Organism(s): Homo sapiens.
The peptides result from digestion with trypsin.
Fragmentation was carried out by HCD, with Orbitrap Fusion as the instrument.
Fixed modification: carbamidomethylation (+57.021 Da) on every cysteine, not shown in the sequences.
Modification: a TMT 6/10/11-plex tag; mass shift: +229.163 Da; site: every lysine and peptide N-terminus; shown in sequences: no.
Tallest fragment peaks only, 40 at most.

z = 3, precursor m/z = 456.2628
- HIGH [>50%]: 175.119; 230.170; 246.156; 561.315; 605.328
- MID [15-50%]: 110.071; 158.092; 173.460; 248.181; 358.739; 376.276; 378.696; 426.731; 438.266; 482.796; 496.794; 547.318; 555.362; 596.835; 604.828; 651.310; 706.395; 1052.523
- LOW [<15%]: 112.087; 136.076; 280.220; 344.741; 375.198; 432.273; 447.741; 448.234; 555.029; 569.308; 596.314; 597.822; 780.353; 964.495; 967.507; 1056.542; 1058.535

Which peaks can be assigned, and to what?
m/z 112.09: imm. R-NH3
m/z 158.09: y1-NH3
m/z 175.12: y1
m/z 230.17: tag ion
m/z 246.16: y2
m/z 358.74: b2++
m/z 375.20: y3
m/z 432.27: b3++
m/z 496.79: b4++
m/z 561.32: b5++
m/z 596.84: b6++
m/z 651.31: y5
m/z 780.35: y6

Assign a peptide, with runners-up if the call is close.
- KEFEEAR - 99%

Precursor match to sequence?
Calculated m/z 456.2625 implies an error of +0.6 ppm.